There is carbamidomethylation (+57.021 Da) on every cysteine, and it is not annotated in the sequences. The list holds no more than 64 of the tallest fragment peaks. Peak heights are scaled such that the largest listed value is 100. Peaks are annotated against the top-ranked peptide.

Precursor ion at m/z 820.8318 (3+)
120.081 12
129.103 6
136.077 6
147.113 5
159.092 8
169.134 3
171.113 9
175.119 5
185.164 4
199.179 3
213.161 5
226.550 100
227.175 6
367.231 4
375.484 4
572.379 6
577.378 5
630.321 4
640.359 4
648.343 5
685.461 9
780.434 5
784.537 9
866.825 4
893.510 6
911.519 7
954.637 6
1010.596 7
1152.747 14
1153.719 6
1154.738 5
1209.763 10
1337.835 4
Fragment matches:
* 147.11 = y1
* 572.38 = y5
* 685.46 = y6
* 784.54 = y7
* 954.64 = y9
* 1152.75 = y11
* 1209.76 = y12
* 1337.84 = y14
* 171.11 = b2
* 911.52 = b10
* 1010.60 = b11
* 129.10 = y1-H2O
* 780.43 = b9-H2O
* 893.51 = b10-H2O
Putative peptide: LGTAVGIDALVIGAGPTGLVLAQLLK (0.90)
Mods: none
Monoisotopic mass: 2459.4727 Da
Error: +0.4 ppm
Intensity explained: 35%
Protein: Enoyl reductase (ER) domain-containing protein (FOMPIDRAFT_1025056, S8DXU9)
Residues: 160-185
Neutral mass: 2459.474 Da
Order not fixed by the main ion series: L1-G2, T3-L10, G13-A14, P16-T17, G18-L19, A22-L25

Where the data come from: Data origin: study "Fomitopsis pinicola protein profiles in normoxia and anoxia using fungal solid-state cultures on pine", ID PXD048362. Derived from Fomitopsis pinicola. Protease for the digest: trypsin. The mass spectrometer used for acquisition was Orbitrap Exploris 480.